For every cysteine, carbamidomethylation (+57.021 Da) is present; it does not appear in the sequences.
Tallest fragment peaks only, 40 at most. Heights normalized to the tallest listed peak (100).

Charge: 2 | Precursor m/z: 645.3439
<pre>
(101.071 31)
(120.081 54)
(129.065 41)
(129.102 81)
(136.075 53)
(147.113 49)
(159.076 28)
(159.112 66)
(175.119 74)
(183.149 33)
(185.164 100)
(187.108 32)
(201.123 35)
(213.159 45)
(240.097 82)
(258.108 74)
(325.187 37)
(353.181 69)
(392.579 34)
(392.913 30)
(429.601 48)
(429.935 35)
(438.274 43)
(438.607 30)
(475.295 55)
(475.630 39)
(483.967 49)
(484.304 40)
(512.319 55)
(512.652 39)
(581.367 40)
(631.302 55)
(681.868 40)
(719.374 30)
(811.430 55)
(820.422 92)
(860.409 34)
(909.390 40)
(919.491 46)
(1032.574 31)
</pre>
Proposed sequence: EQLVTALCDIK 99%
Calculated monoisotopic mass: 1288.6697 Da
Intensity explained: 30%
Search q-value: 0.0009
Specificity: one end was not made by the enzyme
Order not fixed by the main ion series: E1-Q2, A6-I10
Marked peaks:
<pre>
(101.071 31) [imm Q]
(120.081 54) [unknown]
(129.065 41) [unknown]
(129.102 81) [y1-H2O+]
(136.075 53) [unknown]
(147.113 49) [y1+]
(159.076 28) [unknown]
(159.112 66) [unknown]
(175.119 74) [unknown]
(183.149 33) [unknown]
(185.164 100) [unknown]
(187.108 32) [unknown]
(201.123 35) [unknown]
(213.159 45) [unknown]
(240.097 82) [b2-H2O+]
(258.108 74) [b2+]
(325.187 37) [unknown]
(353.181 69) [b3-H2O+]
(392.579 34) [unknown]
(392.913 30) [unknown]
(429.601 48) [unknown]
(429.935 35) [unknown]
(438.274 43) [unknown]
(438.607 30) [unknown]
(475.295 55) [unknown]
(475.630 39) [unknown]
(483.967 49) [unknown]
(484.304 40) [unknown]
(512.319 55) [unknown]
(512.652 39) [unknown]
(581.367 40) [unknown]
(631.302 55) [unknown]
(681.868 40) [unknown]
(719.374 30) [y6+]
(811.430 55) [unknown]
(820.422 92) [y7+]
(860.409 34) [unknown]
(909.390 40) [unknown]
(919.491 46) [y8+]
(1032.574 31) [y9+]
</pre>

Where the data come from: Sample from Homo sapiens. Recorded for this sample: strain: HEK293T; material: cell lysate; extract: anti-FLAG immunoprecipitate, 3×FLAG peptide eluate; time: 48 h after transfection. Enzyme: trypsin. The instrument was Q Exactive HF, and the fragmentation method was HCD.